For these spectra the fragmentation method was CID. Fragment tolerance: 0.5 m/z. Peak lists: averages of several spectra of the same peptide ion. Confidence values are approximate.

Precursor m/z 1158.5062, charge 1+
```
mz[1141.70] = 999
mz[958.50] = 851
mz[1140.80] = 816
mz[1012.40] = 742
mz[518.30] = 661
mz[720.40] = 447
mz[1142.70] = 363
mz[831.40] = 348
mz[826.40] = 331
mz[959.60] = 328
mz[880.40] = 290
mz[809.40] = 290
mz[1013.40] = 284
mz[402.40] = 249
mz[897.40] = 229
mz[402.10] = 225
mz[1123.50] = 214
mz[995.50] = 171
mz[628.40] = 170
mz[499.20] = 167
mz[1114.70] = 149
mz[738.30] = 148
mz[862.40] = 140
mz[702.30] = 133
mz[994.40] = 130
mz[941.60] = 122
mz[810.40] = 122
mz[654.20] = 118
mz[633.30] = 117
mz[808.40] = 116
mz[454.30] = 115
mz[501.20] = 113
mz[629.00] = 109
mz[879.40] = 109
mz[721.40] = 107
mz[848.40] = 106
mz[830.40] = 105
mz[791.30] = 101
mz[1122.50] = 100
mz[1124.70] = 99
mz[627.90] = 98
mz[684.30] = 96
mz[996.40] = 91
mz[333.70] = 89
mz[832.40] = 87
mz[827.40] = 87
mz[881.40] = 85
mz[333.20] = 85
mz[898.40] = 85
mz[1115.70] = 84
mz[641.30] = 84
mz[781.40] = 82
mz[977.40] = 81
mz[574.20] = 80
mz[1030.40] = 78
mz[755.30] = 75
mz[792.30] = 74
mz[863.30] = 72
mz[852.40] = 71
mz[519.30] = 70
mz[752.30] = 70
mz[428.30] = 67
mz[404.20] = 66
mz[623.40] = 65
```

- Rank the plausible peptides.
  * YFQSDNAADK: 99%

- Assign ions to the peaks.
  333.20 -> y3, 518.30 -> y5, 519.30 -> y5 isotope, 633.30 -> y6, 641.30 -> b5, 702.30 -> y7-H2O, 720.40 -> y7, 721.40 -> y7 isotope, 755.30 -> b6, 808.40 -> b7-H2O, 826.40 -> b7, 827.40 -> b7 isotope, 830.40 -> y8-H2O, 831.40 -> y8-NH3, 832.40 -> y8-NH3 isotope, 848.40 -> y8, 879.40 -> b8-H2O, 897.40 -> b8, 898.40 -> b8 isotope, 977.40 -> y9-H2O, 994.40 -> b9-H2O, 995.50 -> y9, 996.40 -> y9 isotope, 1012.40 -> b9, 1013.40 -> b9 isotope

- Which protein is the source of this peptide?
  Inosine-5'-monophosphate dehydrogenase (guaB, P0ADG7), residues 402 to 411.

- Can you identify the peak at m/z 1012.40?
  The ion b9 gives the peak at m/z 1012.40; it corresponds to the first 9 residues (YFQSDNAAD), charge 1+.